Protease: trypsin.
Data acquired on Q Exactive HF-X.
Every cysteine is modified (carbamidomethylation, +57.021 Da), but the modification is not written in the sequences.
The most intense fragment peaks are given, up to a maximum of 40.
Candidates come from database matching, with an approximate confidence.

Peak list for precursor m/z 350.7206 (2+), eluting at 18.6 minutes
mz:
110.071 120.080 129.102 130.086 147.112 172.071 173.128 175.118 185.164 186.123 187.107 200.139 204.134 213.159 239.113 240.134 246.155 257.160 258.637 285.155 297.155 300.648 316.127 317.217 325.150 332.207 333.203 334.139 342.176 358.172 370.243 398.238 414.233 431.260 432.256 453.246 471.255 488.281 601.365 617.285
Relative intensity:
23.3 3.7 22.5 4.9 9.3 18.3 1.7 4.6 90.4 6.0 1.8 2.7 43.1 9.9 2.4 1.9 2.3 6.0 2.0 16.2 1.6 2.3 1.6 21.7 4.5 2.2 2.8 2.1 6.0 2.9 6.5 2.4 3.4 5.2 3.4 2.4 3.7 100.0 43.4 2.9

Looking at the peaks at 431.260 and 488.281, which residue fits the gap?
Difference 57.021, in line with glycine (G) (residue mass 57.021).

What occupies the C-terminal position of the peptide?
K, lysine.

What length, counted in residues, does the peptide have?
7 residues long.

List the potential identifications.
VIGNIGK - 99%

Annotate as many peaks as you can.
129.102: y1-H2O
130.086: y1-NH3
147.112: y1
172.071: internal GN
185.164: a2
186.123: y2-H2O
187.107: y2-NH3
204.134: y2
213.159: b2
285.155: internal IGN
317.217: y3
342.176: internal GNIG
398.238: internal IGNI
414.233: y4-NH3
431.260: y4
471.255: y5-NH3
488.281: y5
601.365: y6

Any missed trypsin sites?
None present.

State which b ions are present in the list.
b2.

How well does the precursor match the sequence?
Error -1.8 ppm vs. calculated m/z 350.7212.

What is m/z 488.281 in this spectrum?
m/z 488.281 represents y5, namely the last 5 residues (GNIGK), charge 1+.